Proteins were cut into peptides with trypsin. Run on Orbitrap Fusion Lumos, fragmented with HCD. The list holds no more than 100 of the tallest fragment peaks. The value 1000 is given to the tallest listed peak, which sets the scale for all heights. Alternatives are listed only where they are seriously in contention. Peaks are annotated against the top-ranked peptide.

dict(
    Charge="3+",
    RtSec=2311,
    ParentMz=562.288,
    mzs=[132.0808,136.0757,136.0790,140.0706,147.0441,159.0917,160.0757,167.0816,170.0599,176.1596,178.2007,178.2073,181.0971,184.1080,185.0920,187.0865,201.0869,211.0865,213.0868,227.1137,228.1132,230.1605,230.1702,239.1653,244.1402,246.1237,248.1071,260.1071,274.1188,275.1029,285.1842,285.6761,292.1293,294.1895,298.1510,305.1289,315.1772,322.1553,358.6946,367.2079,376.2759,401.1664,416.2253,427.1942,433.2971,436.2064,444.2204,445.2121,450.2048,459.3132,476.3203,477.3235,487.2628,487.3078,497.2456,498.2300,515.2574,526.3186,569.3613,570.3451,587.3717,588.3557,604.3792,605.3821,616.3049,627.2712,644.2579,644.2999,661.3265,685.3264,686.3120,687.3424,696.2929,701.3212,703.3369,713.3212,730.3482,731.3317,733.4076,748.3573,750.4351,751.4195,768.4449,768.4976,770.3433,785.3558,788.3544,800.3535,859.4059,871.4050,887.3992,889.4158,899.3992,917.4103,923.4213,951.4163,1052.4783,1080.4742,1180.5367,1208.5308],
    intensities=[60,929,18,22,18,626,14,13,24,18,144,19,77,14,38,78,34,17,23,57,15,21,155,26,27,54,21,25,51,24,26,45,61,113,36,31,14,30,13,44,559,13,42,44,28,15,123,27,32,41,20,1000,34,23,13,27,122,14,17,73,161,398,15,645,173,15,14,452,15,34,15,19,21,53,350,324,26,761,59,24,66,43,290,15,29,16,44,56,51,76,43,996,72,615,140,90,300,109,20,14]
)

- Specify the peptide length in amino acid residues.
  The peptide has 12 residues.

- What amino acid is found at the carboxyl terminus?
  Lysine, written K.

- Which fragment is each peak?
  376.2759 = y1 +K(+229.16); 477.3235 = y2 +T; 239.1653 = y2++; 605.3821 = y3 +Q; 768.4449 = y4 +Y; 244.1402 = b2 +SR; 315.1772 = b3 +A; 444.2204 = b4 +E; 515.2574 = b5 +A; 644.2999 = b6 +E; 731.3317 = b7 +S; 917.4103 = b8 +W; 1080.4742 = b9 +Y; 1208.5308 = b10 +Q; 459.3132 = y2-H2O; 230.1605 = y2-H2O++; 587.3717 = y3-H2O; 588.3557 = y3-NH3; 294.1895 = y3-H2O++; 750.4351 = y4-H2O; 751.4195 = y4-NH3; 227.1137 = b2-NH3; 298.1510 = b3-NH3; 427.1942 = b4-NH3; 497.2456 = b5-H2O; 498.2300 = b5-NH3; 627.2712 = b6-NH3; 713.3212 = b7-H2O; 899.3992 = b8-H2O; 450.2048 = b8-H2O++; 416.2253 = a4; 487.2628 = a5; 616.3049 = a6; 703.3369 = a7; 889.4158 = a8; 1052.4783 = a9; 1180.5367 = a10; 201.0869 = int. AE; 246.1237 = int. SW-CO; 274.1188 = int. SW; 292.1293 = int. YQ; 401.1664 = int. AEAE; 136.0757 = imm(Y); 159.0917 = imm(W); 230.1702 = whole tag

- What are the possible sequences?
  SRAEAESWYQTK(+229.16) 99%